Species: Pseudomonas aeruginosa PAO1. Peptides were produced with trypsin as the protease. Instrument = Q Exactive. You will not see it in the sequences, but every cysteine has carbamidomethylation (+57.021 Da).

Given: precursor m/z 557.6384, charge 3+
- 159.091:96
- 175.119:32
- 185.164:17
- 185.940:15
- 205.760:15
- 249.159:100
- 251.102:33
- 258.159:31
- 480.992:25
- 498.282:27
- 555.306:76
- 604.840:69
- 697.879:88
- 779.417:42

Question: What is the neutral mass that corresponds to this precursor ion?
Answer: Multiplying (m/z − 1.00728) by 3 gives a neutral mass of 1669.893 Da.

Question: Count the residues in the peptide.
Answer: 13 residues long.

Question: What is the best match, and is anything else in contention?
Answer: IYWVNPVELERPR - 0.99

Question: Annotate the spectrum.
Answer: 175.119 [y_1]; 498.282 [y_8^2+]; 555.306 [y_9^2+]; 604.840 [y_10^2+]; 697.879 [y_11^2+]; 779.417 [y_12^2+]; 249.159 [a_2]; 159.091 [imm W]

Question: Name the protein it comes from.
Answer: tRNA-specific 2-thiouridylase MnmA (mnmA, Q9I0L2), residues 296 to 308.

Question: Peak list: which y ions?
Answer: y1, y8, y9, y10, y11 and y12.

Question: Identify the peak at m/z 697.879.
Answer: The ion y_11^2+ accounts for m/z 697.879: the last 11 residues (WVNPVELERPR), charge 2+.

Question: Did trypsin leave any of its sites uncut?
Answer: It has none.